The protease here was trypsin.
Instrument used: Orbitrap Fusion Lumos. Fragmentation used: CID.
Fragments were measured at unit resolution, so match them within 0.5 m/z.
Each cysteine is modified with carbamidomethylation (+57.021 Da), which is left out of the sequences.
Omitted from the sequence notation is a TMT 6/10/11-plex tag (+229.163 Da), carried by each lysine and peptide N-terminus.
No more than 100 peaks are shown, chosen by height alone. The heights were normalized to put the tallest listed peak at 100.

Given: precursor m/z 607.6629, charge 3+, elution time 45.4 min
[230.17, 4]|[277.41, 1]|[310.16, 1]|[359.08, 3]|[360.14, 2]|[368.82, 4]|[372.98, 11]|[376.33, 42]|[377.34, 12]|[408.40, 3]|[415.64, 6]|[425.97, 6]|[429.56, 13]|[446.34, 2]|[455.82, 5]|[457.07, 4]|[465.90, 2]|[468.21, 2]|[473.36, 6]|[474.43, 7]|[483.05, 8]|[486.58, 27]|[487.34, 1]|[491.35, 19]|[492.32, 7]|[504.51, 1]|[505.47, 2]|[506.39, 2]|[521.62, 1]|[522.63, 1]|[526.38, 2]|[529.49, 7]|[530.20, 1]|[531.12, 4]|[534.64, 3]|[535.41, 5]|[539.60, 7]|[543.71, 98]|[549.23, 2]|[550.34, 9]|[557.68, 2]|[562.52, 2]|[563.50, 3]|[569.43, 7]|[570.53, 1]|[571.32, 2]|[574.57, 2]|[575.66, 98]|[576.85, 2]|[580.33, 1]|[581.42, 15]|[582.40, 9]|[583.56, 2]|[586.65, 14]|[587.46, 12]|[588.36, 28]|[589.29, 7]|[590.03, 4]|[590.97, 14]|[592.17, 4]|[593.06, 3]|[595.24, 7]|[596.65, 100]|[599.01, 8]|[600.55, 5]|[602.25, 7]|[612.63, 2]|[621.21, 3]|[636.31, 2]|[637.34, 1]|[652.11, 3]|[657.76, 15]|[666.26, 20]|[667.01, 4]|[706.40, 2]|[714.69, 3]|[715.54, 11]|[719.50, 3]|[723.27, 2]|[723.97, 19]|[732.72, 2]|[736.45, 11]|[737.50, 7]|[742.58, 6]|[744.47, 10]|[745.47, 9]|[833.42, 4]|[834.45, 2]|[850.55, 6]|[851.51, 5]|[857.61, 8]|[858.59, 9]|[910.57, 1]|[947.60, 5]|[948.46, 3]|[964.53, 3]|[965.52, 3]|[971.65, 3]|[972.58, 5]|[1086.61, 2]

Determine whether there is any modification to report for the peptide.
None.

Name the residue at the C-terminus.
That is lysine (K).

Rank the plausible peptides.
HTIYINNMNDK
Match confidence: 99%

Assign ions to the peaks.
372.98  b4^2+
376.33  y1
377.34  y1 iso1
429.56  b5^2+
473.36  y2-18
483.05  y6^2+
486.58  b6^2+
491.35  y2
492.32  y2 iso1
543.71  b7^2+
581.42  b3
588.36  y3-17
589.29  y3-17 iso1
666.26  b9^2+
736.45  y4
744.47  b4
850.55  y5
857.61  b5
964.53  y6
971.65  b6

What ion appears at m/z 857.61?
Identity of m/z 857.61: b5 - the first 5 residues (HTIYI), charge 1+.

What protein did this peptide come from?
U2 small nuclear ribonucleoprotein B'' (SNRPB2, P08579), residues 7 to 17.

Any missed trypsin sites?
No site was missed.